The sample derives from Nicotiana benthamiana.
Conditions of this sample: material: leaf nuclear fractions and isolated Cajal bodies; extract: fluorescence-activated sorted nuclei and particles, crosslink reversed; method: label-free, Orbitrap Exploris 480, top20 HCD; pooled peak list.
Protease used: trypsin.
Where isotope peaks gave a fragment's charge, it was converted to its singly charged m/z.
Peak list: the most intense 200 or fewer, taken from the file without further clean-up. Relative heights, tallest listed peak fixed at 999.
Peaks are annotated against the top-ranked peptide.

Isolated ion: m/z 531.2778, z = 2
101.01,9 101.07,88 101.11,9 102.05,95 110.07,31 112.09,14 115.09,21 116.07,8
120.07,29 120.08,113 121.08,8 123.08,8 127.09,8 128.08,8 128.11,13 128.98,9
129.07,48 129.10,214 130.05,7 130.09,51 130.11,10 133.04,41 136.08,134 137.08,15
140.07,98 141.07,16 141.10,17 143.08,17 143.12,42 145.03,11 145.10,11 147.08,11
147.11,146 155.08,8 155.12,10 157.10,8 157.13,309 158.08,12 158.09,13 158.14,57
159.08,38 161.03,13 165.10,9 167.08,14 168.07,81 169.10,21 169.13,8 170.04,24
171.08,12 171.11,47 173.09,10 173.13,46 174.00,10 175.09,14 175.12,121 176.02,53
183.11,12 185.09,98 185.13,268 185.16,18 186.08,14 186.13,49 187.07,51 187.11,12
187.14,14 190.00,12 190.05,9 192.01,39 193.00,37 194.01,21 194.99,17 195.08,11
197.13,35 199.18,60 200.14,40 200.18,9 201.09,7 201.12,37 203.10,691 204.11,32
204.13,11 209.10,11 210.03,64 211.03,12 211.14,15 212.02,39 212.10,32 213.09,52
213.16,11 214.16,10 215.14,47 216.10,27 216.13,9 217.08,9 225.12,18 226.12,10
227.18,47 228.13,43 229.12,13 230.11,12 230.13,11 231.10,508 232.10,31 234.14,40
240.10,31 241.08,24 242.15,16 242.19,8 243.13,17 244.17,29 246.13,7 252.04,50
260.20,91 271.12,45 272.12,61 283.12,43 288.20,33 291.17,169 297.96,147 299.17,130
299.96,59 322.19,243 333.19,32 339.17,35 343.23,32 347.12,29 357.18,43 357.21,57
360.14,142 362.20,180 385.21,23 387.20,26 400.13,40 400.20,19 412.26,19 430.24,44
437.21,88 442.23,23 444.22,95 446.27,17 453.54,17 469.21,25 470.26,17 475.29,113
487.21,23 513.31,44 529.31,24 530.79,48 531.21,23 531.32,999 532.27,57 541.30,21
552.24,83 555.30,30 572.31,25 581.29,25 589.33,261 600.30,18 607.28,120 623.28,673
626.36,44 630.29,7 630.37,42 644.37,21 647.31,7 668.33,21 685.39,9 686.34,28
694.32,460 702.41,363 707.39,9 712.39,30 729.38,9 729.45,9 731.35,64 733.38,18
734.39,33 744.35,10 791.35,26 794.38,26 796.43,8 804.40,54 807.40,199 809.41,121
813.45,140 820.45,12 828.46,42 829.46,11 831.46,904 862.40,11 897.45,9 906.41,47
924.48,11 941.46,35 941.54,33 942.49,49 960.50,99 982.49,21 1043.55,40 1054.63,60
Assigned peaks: 147.11 y1+ +K | 234.14 y2+ +S | 291.17 y3+ +G | 362.20 y4+ +A | 475.29 y5+ +L | 589.33 y6+ +N | 702.41 y7+ +L | 831.46 y8+ +E | 960.50 y9+ +E | 231.10 b2+ +TE | 360.14 b3+ +E | 129.10 y1-H2O+ | 130.09 y1-NH3+ | 216.13 y2-H2O+ | 572.31 y6-NH3+ | 685.39 y7-NH3+ | 813.45 y8-H2O+ | 942.49 y9-H2O+ | 213.09 b2-H2O+ | 203.10 a2+ | 216.10 int(AGS) | 242.15 int(LAG) | 299.17 int(NLA) | 339.17 int(ELN-H2O) | 357.18 int(ELN) | 412.26 int(LNLA) | 470.26 int(ELNL) | 101.11 Imm-K | 102.05 Imm-E | 130.11 y1-H2O+ isotope | 204.11 a2+ isotope | 232.10 b2+ isotope
Peptide: TEELNLAGSK
Assignment confidence: high, 99%
Alternative assignments: none in contention
Error: +0.9 ppm; Backbone bonds with an ion: 9 of 9